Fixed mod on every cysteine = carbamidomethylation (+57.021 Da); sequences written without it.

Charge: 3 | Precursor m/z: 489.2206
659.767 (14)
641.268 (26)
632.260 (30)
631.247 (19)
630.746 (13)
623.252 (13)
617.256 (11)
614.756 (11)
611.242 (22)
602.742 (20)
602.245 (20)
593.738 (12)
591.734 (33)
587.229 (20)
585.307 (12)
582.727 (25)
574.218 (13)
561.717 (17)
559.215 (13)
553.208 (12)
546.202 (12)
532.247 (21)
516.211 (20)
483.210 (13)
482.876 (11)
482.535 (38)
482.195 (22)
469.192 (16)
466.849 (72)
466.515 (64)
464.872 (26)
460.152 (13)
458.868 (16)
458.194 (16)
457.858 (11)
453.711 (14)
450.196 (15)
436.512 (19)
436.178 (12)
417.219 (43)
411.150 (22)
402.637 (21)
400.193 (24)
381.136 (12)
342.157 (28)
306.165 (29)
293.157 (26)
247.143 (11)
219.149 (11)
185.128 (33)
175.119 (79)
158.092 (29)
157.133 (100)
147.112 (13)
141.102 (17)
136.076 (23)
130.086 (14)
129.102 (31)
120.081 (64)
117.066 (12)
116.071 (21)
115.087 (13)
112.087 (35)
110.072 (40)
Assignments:
110.072,imm H
112.087,imm R-17
120.081,imm F
157.133,a(2)
158.092,y(1)-17
175.119,y(1)
185.128,b(2)
400.193,y(3)-17
417.219,y(3)
460.152,y(7)-17^2+
516.211,b(9)-18^2+
532.247,y(4)
582.727,y(9)-18^2+
591.734,y(9)^2+
632.260,y(10)-18^2+
641.268,y(10)^2+
Interpretation: ALVFVDNHDNQR with a calcium ion in place of two protons (+37.947 Da) (unlocalised) [tentative, 40%]
Precursor neutral mass: 1464.640 Da

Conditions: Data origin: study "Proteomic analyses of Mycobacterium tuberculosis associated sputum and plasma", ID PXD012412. The study's record names Mycobacterium tuberculosis and Homo sapiens. Experimental condition: extract: FASP tryptic digest. Protein cleavage by trypsin. Instrument: Q Exactive; fragmentation: HCD.